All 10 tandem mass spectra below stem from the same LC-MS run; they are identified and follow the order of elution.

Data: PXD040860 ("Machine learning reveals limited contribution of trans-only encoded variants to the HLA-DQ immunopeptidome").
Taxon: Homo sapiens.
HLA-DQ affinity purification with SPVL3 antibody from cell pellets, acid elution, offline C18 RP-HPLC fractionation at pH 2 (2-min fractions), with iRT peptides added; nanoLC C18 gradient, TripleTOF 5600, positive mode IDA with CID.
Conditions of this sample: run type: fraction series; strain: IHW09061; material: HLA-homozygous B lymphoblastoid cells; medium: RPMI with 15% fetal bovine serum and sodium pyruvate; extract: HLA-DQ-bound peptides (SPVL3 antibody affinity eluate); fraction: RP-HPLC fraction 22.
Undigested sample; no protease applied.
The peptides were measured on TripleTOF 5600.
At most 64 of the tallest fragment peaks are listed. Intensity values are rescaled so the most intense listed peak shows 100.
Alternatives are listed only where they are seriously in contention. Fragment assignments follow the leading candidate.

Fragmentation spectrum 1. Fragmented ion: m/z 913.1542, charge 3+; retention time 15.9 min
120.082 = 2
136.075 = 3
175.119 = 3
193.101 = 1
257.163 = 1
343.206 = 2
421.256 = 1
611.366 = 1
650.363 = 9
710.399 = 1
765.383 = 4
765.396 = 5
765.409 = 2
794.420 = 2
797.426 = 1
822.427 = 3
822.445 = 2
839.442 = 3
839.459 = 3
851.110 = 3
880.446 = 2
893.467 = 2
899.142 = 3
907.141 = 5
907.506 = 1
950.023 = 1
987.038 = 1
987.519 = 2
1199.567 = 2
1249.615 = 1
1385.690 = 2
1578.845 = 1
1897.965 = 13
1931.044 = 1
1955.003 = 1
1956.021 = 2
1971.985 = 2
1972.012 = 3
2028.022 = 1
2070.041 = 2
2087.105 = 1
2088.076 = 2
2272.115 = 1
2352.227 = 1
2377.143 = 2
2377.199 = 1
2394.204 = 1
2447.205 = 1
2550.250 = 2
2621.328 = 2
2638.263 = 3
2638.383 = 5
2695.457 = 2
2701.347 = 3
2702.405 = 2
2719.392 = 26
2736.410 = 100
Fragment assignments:
175.119,y1
421.256,y3
650.363,y5
765.383,y6
880.446,y7
1199.567,y10
1385.690,y12
950.023,y16^2
2028.022,y17
851.110,y22^3
2638.383,y23
343.206,b3
710.399,b7
839.442,b8
987.038,b18^2
2088.076,b19
257.163,y2-NH3
2377.199,y21-H2O
2621.328,y23-NH3
822.427,b8-NH3
1578.845,b15-NH3
1955.003,b18-H2O
1956.021,b18-NH3
2070.041,b19-H2O
2447.205,b22-NH3
907.141,prec-H2O^3
120.082,imm. F
136.075,imm. Y
Rank 1: VSRPGRGEPRFISVGYVDDTQFVR
Reliability: fairly high, 90%
Matched intensity: 27%
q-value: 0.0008

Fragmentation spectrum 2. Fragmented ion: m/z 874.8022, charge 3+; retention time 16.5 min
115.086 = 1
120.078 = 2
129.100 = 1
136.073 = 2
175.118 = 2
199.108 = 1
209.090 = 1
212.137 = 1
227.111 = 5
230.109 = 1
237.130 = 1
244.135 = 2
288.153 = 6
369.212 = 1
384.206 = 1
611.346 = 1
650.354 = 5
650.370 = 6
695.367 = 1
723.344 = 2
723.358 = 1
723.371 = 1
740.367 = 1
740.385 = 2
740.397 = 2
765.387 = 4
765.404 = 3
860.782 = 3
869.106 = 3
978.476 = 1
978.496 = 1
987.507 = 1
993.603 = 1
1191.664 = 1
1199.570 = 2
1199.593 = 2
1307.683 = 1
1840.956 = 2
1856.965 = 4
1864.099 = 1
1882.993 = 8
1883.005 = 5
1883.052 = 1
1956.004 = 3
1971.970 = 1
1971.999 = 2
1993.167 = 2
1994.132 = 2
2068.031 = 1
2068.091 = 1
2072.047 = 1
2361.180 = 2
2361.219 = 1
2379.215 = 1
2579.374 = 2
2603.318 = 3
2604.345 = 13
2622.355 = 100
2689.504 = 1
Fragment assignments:
175.118,y1
650.370,y5
765.387,y6
1199.570,y10
1882.993,y16
2379.215,y21
244.135,b2
611.346,b6
740.385,b7
2361.219,y21-H2O
227.111,b2-NH3
723.358,b7-NH3
1307.683,b12-NH3
1840.956,b17-NH3
1956.004,b18-NH3
978.496,b18-NH3^2
869.106,prec-NH3^3
2622.355,prec
120.078,imm. F
136.073,imm. Y
Rank 1: SRPGRGEPRFIAVGYVDDTQFVR
Reliability: fairly high, 90%
Matched intensity: 64%
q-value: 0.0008

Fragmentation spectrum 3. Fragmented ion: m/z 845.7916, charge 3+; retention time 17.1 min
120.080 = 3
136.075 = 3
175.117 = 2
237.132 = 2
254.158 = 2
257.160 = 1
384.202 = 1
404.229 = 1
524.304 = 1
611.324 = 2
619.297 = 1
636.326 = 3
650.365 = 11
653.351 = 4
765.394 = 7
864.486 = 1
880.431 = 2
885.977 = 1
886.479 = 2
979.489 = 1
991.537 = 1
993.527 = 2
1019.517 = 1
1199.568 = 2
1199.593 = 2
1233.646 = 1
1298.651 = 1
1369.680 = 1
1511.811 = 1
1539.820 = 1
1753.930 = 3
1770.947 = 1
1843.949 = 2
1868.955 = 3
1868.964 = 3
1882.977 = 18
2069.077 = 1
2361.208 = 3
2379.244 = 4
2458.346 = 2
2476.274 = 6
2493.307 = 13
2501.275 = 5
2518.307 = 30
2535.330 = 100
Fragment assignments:
175.117,y1
650.365,y5
765.394,y6
880.431,y7
979.489,y8
1199.568,y10
1298.651,y11
1369.680,y12
1882.977,y16
2069.077,y18
2379.244,y21
254.158,b2
524.304,b5
653.351,b6
1770.947,b16
885.977,b16^2
2361.208,b21
257.160,y2-NH3
404.229,y3-NH3
237.132,b2-NH3
636.326,b6-NH3
1539.820,b14-NH3
1753.930,b16-NH3
1868.955,b17-NH3
2535.330,prec
120.080,imm. F
136.075,imm. Y
886.479,b16^2 isotope
Rank 1: RPGRGEPRFIAVGYVDDTQFVR
Reliability: high, 99%
Matched intensity: 72%
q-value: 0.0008

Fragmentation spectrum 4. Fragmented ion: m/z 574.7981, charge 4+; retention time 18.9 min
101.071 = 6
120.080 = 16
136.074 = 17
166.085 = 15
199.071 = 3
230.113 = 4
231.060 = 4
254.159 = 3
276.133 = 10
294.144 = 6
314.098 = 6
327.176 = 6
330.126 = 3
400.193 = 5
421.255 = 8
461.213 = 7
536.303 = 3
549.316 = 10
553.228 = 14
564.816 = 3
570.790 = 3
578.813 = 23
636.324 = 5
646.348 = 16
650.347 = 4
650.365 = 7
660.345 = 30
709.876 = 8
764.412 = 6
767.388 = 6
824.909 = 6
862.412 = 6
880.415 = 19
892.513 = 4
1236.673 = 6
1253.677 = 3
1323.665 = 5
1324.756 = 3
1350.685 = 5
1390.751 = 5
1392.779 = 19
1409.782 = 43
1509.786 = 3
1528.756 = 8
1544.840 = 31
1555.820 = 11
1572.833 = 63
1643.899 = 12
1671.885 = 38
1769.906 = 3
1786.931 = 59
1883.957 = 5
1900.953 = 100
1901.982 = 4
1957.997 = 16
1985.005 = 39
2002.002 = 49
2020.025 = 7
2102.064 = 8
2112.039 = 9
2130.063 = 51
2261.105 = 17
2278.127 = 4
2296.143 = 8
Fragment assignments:
166.085,y1
294.144,y2
254.159,b2
327.176,b6^2
1253.677,b11
1409.782,b13
1572.833,b14
1671.885,b15
1786.931,b16
1901.982,b17
276.133,y2-H2O
1528.756,y13-H2O
636.324,b6-NH3
1236.673,b11-NH3
1555.820,b14-NH3
1769.906,b16-NH3
1883.957,b17-H2O
1985.005,b18-H2O
1544.840,a14
1643.899,a15
2296.143,prec
330.126,int VDD
400.193,int GRGE
101.071,imm. Q
120.080,imm. F
136.074,imm. Y
Rank 1: RPGRGEPRFISVGYVDDTQF
Reliability: high, 99%
Matched intensity: 46%
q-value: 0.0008

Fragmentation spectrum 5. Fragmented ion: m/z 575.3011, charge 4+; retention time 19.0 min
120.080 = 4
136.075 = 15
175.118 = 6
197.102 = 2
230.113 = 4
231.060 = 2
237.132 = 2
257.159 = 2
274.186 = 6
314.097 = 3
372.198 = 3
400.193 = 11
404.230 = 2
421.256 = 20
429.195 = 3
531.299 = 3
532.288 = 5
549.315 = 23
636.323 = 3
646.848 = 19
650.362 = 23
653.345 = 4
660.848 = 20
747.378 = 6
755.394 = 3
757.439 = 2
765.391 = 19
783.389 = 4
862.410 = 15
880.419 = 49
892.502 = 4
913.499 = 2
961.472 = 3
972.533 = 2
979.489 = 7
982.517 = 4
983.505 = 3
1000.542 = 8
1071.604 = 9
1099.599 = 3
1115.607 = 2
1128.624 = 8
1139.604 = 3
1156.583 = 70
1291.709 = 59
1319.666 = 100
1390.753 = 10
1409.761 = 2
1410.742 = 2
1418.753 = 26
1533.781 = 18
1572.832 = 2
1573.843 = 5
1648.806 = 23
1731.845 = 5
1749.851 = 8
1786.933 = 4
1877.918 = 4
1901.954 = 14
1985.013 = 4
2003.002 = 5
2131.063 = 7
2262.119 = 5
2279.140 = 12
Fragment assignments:
175.118,y1
274.186,y2
421.256,y3
549.315,y4
650.362,y5
765.391,y6
880.419,y7
979.489,y8
400.193,b4
653.345,b6
913.499,b8
1000.542,b9
1099.599,b10
1319.666,b12
1418.753,b13
1533.781,b14
1648.806,b15
1749.851,b16
1877.918,b17
257.159,y2-NH3
404.230,y3-NH3
531.299,y4-H2O
532.288,y4-NH3
747.378,y6-H2O
862.410,y7-H2O
961.472,y8-H2O
197.102,b2-NH3
636.323,b6-NH3
783.389,b7-NH3
982.517,b9-H2O
983.505,b9-NH3
1139.604,b11-NH3
1731.845,b16-H2O
372.198,a4
972.533,a9
1071.604,a10
1390.753,a13
230.113,int TQ
231.060,int DD
120.080,imm. F
Rank 1: GRGEPRFISVGYVDDTQFVR
Reliability: high, 99%
Matched intensity: 63%
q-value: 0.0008

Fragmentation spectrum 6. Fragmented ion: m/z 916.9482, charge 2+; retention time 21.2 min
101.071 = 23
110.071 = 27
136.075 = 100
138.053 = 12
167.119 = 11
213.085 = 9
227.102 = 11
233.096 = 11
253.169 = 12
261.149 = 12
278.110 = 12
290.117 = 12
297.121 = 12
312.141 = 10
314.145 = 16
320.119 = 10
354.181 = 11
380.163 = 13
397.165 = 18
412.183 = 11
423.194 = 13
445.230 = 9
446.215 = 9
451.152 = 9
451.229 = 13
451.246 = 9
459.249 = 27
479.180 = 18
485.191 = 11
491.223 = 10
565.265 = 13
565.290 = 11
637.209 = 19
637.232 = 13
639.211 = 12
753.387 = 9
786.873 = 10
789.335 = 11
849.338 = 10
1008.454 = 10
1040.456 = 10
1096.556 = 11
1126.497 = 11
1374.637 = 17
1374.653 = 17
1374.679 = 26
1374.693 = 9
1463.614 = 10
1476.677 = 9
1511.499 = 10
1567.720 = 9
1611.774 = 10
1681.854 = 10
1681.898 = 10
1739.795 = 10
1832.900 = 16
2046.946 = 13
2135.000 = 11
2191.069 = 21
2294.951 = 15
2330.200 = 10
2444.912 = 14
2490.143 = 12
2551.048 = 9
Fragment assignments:
261.149,y2
459.249,y4
753.387,b6
1096.556,b9
1374.637,b11
786.873,b13^2
1832.900,prec
491.223,int FVDE
101.071,imm. Q
110.071,imm. H
136.075,imm. Y
Rank 1: LIQNHFVDEYDPTIE
Reliability: fairly high, 90%
Matched intensity: 29%
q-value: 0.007

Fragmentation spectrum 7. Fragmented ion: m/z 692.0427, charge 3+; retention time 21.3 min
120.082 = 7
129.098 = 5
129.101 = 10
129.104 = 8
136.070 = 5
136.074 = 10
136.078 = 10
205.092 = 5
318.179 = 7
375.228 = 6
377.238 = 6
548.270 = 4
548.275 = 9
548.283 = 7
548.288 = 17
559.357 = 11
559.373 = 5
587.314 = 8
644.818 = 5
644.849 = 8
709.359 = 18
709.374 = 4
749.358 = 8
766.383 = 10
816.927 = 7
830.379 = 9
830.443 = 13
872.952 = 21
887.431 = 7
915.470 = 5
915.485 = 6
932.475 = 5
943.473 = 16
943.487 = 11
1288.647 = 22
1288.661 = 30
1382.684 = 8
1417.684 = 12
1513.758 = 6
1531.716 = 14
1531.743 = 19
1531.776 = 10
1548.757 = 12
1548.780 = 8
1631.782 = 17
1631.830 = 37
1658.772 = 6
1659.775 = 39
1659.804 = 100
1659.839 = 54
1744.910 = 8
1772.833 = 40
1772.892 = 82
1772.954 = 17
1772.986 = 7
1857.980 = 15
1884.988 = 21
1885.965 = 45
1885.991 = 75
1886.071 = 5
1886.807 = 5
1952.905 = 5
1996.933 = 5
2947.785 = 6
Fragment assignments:
548.283,b4
932.475,b7
587.314,b9^2
1288.661,b10
644.849,b10^2
1417.684,b11
709.359,b11^2
1531.743,b12
766.383,b12^2
1659.804,b13
830.379,b13^2
1772.892,b14
1885.965,b15
943.487,b15^2
915.470,b7-NH3
1513.758,b12-H2O
1744.910,a14
1857.980,a15
136.074,imm. Y
Rank 1: LYRDIRDIQDENQLLVA
Reliability: high, 99%
Matched intensity: 40%
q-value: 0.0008

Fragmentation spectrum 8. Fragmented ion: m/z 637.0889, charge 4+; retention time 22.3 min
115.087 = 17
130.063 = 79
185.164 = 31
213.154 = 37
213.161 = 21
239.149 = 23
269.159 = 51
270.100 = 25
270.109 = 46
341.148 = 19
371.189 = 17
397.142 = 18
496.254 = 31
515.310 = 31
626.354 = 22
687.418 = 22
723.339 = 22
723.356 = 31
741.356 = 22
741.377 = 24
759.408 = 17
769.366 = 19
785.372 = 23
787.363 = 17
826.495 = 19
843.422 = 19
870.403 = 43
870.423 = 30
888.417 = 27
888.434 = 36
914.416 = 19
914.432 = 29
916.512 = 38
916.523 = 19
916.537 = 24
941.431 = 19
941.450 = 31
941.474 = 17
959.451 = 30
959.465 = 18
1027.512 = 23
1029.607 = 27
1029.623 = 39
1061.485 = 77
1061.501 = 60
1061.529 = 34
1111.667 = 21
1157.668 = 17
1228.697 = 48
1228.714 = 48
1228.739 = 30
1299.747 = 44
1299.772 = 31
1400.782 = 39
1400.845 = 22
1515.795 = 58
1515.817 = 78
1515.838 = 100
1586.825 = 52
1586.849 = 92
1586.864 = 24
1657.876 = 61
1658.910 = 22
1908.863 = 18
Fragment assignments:
687.418,y6
916.523,y8
1029.607,y9
515.310,y9^2
1157.668,y10
1228.697,y11
1299.747,y12
1400.782,y13
1515.817,y14
1586.849,y15
1657.876,y16
787.363,b6
888.417,b7
959.465,b8
496.254,b4-H2O
769.366,b6-H2O
870.403,b7-H2O
941.450,b8-H2O
Rank 1: EDLRSWTAADTAAQITQRKLEAA
Reliability: high, 99%
Matched intensity: 31%
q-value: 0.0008

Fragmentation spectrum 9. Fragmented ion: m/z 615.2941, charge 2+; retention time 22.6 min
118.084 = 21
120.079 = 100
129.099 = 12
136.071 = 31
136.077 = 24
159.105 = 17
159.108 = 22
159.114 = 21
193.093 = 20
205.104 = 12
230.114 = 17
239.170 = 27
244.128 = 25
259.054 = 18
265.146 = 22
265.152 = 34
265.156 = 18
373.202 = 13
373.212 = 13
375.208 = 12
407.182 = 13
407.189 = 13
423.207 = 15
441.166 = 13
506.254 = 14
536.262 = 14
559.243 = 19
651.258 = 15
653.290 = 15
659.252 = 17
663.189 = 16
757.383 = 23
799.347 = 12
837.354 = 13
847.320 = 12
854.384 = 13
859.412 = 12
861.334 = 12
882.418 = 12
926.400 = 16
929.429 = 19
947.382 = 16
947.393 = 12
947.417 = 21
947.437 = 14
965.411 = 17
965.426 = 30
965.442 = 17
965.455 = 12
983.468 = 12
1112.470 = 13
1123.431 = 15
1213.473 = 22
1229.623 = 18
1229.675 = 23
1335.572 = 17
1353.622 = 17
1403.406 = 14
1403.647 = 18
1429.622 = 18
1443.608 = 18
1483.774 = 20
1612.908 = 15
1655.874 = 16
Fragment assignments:
118.084,y1
265.156,y2
244.128,b3
407.189,b4
506.254,b5
837.354,b8
965.426,b9
1112.470,b10
947.417,b9-H2O
159.114,a2
120.079,imm. F
136.077,imm. Y
Rank 1: SVGYVDDTQFV
Reliability: high, 99%
Matched intensity: 26%
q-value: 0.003

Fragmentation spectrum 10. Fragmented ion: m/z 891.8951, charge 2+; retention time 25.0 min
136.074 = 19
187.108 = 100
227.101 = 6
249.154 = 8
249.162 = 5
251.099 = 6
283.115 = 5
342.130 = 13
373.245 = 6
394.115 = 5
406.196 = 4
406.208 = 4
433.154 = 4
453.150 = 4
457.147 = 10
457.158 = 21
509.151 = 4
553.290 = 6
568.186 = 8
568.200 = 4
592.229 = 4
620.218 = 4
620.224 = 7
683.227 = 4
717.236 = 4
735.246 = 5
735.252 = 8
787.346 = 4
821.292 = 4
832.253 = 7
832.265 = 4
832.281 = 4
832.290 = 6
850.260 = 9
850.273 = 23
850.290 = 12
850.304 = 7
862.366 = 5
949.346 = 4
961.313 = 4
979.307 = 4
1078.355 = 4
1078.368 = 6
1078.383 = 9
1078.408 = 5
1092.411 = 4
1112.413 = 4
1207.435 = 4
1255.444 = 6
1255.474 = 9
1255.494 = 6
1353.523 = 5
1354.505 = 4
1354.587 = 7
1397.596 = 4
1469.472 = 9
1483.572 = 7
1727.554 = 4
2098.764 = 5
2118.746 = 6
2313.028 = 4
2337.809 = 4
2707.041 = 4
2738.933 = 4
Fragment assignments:
187.108,y2
406.196,b3
862.366,b7
1255.474,b10
1354.505,b11
1483.572,b12
249.162,a2
342.130,int PED
457.158,int PEDD
509.151,int DDYD
620.218,int PEDDY
735.246,int PEDDYD
136.074,imm. Y
Rank 1: YIEPEDDYDDVEIPA
Reliability: fairly high, 90%
Matched intensity: 40%
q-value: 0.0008